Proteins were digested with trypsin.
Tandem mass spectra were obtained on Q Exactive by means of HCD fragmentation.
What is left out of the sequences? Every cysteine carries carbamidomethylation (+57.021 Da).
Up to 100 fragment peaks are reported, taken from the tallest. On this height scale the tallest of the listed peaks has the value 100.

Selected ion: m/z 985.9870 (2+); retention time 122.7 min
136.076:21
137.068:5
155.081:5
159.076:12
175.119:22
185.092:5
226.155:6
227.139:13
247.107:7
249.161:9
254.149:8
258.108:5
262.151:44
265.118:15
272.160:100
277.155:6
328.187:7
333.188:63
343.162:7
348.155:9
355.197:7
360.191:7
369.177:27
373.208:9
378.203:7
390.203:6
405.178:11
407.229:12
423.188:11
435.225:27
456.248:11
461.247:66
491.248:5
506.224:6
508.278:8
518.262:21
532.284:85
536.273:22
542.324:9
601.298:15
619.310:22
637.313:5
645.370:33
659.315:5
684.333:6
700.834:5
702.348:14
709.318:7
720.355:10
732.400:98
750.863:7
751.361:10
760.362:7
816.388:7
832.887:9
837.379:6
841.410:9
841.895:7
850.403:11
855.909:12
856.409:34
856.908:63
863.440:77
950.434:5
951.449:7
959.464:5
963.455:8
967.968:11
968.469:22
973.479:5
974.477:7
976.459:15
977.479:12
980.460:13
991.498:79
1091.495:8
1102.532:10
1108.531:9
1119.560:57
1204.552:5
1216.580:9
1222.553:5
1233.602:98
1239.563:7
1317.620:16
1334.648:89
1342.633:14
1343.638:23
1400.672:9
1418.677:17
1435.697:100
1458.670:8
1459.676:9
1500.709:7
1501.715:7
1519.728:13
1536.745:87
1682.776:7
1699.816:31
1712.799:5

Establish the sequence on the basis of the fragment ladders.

Given a precursor m/z of 985.9870 and a charge of 2+, the neutral mass equals 1969.959 Da.

y ladder from the C-terminus, baseline water + proton = 19.018:
y1 175.119: +156.101 = R
y2 262.151: +87.032 = S
y3 333.188: +71.037 = A
y4 461.247: +128.059 = Q
y5 532.284: +71.037 = A
y6 645.370: +113.086 = L/I
y7 732.400: +87.030 = S
y8 863.440: +131.040 = M
y9 991.498: +128.058 = Q
y10 1119.560: +128.062 = Q
y11 1233.602: +114.042 = N
y12 1334.648: +101.046 = T
y13 1435.697: +101.049 = T
y14 1536.745: +101.048 = T
y15 1699.816: +163.071 = Y
Gap from the last y ion to MH+: 271.15 = a gap of unknown composition

The b ions, taken from the N-terminus, build up from a proton (1.007):
b2 159.076: +158.069 = possibly A + S, or G + T (order not shown)
b3 272.160: +113.084 = L/I
b4 435.225: +163.065 = Y
b5 536.273: +101.048 = T
b6 637.313: +101.040 = T
b 980.460: +343.147 = a gap of unknown composition
b 1108.531: +128.071 = Q
b 1239.563: +131.032 = M

From these steps alone: [gap 158.069]LYTTTNQQMSLAQASR. Any L could be I.

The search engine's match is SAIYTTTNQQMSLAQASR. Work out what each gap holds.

Gap 158.069 -> SA (158.069)
The whole peptide comes to 1969.953 Da, against 1969.959 measured.

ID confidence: 99%
Peak annotations:
136.076: Imm-Y
159.076: b2
175.119: y1
247.107: internal-YT-H2O
249.161: internal-IY-CO
254.149: b3-H2O
262.151: y2
265.118: internal-YT
272.160: b3
277.155: internal-IY
333.188: y3
360.191: internal-IYT-H2O
378.203: internal-IYT
407.229: a4
435.225: b4
461.247: y4
508.278: a5
518.262: b5-H2O
532.284: y5
536.273: b5
619.310: b6-H2O
637.313: b6
645.370: y6
659.315: y12-NH3²⁺
720.355: b7-H2O
732.400: y7
760.362: y14-NH3²⁺
841.410: y15-H2O²⁺
841.895: y15-NH3²⁺
850.403: y15²⁺
863.440: y8
974.477: y9-NH3
977.479: precursor-NH3²⁺
980.460: b9
991.498: y9
1091.495: b10-NH3
1102.532: y10-NH3
1108.531: b10
1119.560: y10
1216.580: y11-NH3
1222.553: b11-NH3
1233.602: y11
1239.563: b11
1317.620: y12-NH3
1334.648: y12
1418.677: y13-NH3
1435.697: y13
1519.728: y14-NH3
1536.745: y14
1682.776: y15-NH3
1699.816: y15